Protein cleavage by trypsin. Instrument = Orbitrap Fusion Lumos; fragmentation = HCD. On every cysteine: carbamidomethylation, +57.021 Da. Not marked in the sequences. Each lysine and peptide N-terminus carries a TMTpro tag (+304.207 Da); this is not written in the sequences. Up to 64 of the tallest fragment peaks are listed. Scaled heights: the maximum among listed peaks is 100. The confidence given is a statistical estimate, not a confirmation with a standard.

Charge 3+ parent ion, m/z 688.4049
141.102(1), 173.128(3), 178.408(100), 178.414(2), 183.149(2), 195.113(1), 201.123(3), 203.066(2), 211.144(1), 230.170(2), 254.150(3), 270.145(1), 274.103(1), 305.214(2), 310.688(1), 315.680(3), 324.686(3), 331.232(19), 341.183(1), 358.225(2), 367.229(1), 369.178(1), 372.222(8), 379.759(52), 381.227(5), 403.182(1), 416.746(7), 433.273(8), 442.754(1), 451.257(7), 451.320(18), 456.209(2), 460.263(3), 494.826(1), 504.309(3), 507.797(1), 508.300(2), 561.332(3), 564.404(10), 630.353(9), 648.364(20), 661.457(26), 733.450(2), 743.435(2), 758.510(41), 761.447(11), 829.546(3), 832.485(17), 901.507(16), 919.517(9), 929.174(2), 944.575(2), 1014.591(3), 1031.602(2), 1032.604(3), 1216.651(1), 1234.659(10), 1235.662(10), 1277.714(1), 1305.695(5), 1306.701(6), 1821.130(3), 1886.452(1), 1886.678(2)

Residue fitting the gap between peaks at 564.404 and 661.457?
It works out to 97.053, which fits proline (P) (residue mass 97.053).

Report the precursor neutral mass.
The value is 2062.193 Da, the product of (m/z − 1.00728) and 3.

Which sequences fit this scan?
QAGSLASLSDAPPLK
Probability correct: 99%
Alternatives: none in contention

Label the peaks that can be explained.
379.759 [y4²⁺]; 758.510 [y4]; 661.457 [y3]; 648.364 [b4]; 331.232 [y3²⁺]; 451.320 [y1]; 832.485 [b6]; 901.507 [b7-H2O]; 761.447 [b5]; 1235.662 [b10 13C]; 564.404 [y2]; 1234.659 [b10]; 630.353 [b4-H2O]; 919.517 [b7]; 433.273 [b1]; 1306.701 [b11 13C]; 1305.695 [b11]; 173.128 [int(SL-CO)]; 201.123 [int(SL)]; 1032.604 [b8]; 1014.591 [b8-H2O]; 504.309 [b2]; 829.546 [y5]; 561.332 [b3]; 1031.602 [y7]; 183.149 [int(PL-CO)]; 733.450 [a5]; 743.435 [b5-H2O]; 944.575 [y6]; 203.066 [int(SD)]; 305.214 [whole tag]; 508.300 [y7-NH3²⁺ 13C]; 507.797 [y7-NH3²⁺]; 195.113 [int(PP)]; 211.144 [int(PL)]; 274.103 [int(SDA)]; 403.182 [int(SLSD)]; 1216.651 [b10-H2O]

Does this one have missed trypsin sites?
No.

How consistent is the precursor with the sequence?
With a calculated m/z of 688.4046, the error comes to +0.4 ppm.

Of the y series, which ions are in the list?
y1, y2, y3, y4, y5, y6 and y7.

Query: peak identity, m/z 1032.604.
The peak at m/z 1032.604 is b8: the first 8 residues (QAGSLASL), charge 1+.